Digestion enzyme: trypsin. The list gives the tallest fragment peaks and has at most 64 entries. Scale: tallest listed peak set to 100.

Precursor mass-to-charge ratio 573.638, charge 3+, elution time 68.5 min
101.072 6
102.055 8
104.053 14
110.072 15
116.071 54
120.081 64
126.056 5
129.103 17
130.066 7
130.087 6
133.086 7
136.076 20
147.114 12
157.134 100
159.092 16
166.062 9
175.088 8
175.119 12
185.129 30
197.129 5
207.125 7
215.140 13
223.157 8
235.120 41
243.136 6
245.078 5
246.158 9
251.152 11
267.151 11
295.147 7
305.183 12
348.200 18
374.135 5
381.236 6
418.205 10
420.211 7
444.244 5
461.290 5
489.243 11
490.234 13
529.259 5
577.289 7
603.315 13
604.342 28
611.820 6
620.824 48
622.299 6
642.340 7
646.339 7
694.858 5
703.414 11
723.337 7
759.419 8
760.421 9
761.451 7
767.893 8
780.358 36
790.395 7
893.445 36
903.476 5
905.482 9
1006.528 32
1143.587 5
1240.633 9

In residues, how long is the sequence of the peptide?
A total of 16 residues.

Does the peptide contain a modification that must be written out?
None.

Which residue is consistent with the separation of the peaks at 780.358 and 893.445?
Observed difference: 113.087. Matching residue: leucine or isoleucine (L/I). Residue mass: 113.084.

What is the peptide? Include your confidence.
ALFFPHLIGTAMDGTK
Certainty: almost certain, 99%

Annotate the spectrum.
104.053: immonium M
110.072: immonium H
116.071: y2-NH3^2+
120.081: immonium F
129.103: y1-H2O
130.087: y1-NH3
147.114: y1
157.134: a2
185.129: b2
207.125: PH-CO internal
223.157: HL-CO internal
235.120: PH internal
251.152: HL internal
267.151: FF-CO internal
295.147: FF internal
305.183: y3
420.211: y4
461.290: PHLI internal
529.259: FFPH internal
611.820: y12-H2O^2+
620.824: y12^2+
723.337: y7
767.893: y14^2+
780.358: y8
893.445: y9
1006.528: y10
1143.587: y11
1240.633: y12

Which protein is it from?
Mitochondrial ATPase complex subunit ATP10 (ATP10, P18496), residues 113 to 128.

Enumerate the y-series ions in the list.
y1, y3, y4, y7, y8, y9, y10, y11, y12 and y14.

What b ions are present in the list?
b2.